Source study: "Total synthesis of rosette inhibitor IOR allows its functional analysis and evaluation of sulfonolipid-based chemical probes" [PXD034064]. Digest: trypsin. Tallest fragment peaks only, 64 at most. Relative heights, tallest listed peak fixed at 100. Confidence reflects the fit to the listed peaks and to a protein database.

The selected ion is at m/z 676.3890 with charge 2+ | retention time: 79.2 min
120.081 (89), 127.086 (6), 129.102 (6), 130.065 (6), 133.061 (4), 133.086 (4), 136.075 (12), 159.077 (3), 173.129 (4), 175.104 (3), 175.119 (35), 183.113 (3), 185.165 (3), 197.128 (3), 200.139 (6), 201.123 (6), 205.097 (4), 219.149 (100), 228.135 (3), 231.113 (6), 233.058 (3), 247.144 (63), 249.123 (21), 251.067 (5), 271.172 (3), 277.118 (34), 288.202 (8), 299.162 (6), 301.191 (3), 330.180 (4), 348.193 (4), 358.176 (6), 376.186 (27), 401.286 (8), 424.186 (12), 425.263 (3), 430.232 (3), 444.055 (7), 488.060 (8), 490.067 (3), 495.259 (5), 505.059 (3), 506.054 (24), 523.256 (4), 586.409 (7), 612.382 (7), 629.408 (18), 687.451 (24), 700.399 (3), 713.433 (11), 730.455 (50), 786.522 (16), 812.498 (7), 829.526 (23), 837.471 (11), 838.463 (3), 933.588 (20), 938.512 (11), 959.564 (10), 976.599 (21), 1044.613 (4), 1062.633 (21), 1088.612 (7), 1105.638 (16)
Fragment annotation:
  175.119 y1
  288.202 y2
  401.286 y3
  629.408 y5
  730.455 y6
  829.526 y7
  976.599 y8
  1105.638 y9
  247.144 b2
  376.186 b3
  523.256 b4
  612.382 y5-NH3
  713.433 y6-NH3
  812.498 y7-NH3
  959.564 y8-NH3
  1088.612 y9-NH3
  358.176 b3-H2O
  219.149 a2
  348.193 a3
  495.259 a4
  159.077 TG internal
  173.129 VT-CO internal
  183.113 VT-H2O internal
  201.123 VT internal
  249.123 FE-CO internal
  277.118 FE internal
  330.180 TGK[Carbamyl] internal
  424.186 FEF internal
  120.081 Imm-F
Top candidate: VFEFVTGK[Carbamyl]LLR [0.90]
PTMs: carbamylation on K8; Formula: C64H102N16O16; Error: -1.9 ppm; Intensity explained: 70%; From protein: peptidylprolyl isomerase (PTSG_10832, F2URI0); Species: Salpingoeca rosetta; Order not shown by the fragments: V1-F2, G7-K8